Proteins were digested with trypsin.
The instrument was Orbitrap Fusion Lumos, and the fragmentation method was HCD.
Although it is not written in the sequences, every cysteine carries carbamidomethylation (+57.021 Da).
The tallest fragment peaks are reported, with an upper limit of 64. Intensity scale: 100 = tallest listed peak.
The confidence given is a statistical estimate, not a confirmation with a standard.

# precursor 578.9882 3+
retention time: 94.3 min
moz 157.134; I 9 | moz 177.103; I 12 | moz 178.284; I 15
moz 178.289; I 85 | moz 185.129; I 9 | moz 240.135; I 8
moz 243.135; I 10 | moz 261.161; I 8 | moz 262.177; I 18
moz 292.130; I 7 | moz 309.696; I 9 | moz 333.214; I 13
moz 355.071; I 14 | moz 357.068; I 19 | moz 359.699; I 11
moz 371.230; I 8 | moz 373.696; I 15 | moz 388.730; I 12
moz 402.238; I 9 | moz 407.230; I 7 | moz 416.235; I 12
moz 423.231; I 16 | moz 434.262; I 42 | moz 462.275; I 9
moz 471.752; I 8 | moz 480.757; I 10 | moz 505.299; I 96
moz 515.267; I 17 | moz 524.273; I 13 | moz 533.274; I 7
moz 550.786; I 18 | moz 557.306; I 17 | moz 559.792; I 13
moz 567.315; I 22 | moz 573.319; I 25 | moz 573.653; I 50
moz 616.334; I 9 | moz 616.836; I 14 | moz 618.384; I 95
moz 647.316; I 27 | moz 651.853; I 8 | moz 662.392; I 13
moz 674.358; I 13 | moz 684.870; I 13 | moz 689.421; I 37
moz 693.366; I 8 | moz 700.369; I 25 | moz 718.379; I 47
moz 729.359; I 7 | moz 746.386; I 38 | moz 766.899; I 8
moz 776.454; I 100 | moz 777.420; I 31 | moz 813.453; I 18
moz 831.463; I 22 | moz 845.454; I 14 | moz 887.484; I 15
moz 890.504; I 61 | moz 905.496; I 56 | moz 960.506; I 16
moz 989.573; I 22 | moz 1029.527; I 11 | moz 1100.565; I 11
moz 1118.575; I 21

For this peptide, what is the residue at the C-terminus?
Lysine (K)

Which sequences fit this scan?
YQIQNVVLDTVMLAK 0.99

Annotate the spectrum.
462.275 (y4), 662.392 (y6), 777.420 (y7), 890.504 (y8), 989.573 (y9), 292.130 (b2), 533.274 (b4), 647.316 (b5), 746.386 (b6), 845.454 (b7), 515.267 (b4-H2O), 729.359 (b6-NH3), 573.319 (p-NH3+++), 573.653 (p-NH3+++ 13C)

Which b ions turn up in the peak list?
b2, b4, b5, b6 and b7.

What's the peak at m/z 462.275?
m/z 462.275 is labelled y4, which refers to the last 4 residues (MLAK), charge 1+.

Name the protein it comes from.
Hydroxymethylpyrimidine/phosphomethylpyrimidine kinase (thiD, P76422), residues 97 to 111.

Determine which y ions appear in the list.
y4, y6, y7, y8 and y9.